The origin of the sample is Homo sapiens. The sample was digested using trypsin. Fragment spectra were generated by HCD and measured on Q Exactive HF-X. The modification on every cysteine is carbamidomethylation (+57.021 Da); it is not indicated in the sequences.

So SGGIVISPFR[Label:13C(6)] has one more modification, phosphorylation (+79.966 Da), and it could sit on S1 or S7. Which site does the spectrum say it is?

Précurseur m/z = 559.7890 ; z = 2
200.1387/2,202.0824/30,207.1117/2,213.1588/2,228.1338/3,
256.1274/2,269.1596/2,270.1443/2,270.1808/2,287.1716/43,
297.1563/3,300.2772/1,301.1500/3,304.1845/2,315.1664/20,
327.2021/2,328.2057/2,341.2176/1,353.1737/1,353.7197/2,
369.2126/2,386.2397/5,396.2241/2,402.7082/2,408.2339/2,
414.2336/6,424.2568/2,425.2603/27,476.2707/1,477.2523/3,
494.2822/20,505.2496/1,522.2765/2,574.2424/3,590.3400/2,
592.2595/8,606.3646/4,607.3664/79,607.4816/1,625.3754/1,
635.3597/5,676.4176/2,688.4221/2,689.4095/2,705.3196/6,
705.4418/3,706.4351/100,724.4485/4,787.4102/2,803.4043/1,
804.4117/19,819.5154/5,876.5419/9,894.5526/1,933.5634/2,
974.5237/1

b3 at 202.0824, b4 at 315.1664 and y6 at 804.4117 can be matched with the modification on S7, but not with it on S1. Result: site S7, SGGIVIS[Phospho]PFR[Label:13C(6)].

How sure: confident, 99%
Explained peaks: 202.0824 = b3 | 213.1588 = int(IV) | 228.1338 = int(GGI) | 270.1808 = int(GIV) | 287.1716 = a4 | 297.1563 = b4-18 | 304.1845 = y5-98^2 | 315.1664 = b4 | 327.2021 = int(GGIV) | 328.2057 = y2 | 353.1737 = y5^2 | 353.7197 = y6-98^2 | 386.2397 = a5 | 396.2241 = b5-18 | 402.7082 = y6^2 | 408.2339 = y3-17 | 414.2336 = b5 | 425.2603 = y3 | 494.2822 = y4-98 | 574.2424 = y4-18 | 592.2595 = y4 | 607.3664 = y5-98 | 706.4351 = y6-98 | 804.4117 = y6 | 819.5154 = y7-98 | 876.5419 = y8-98 | 933.5634 = y9-98 | 974.5237 = y8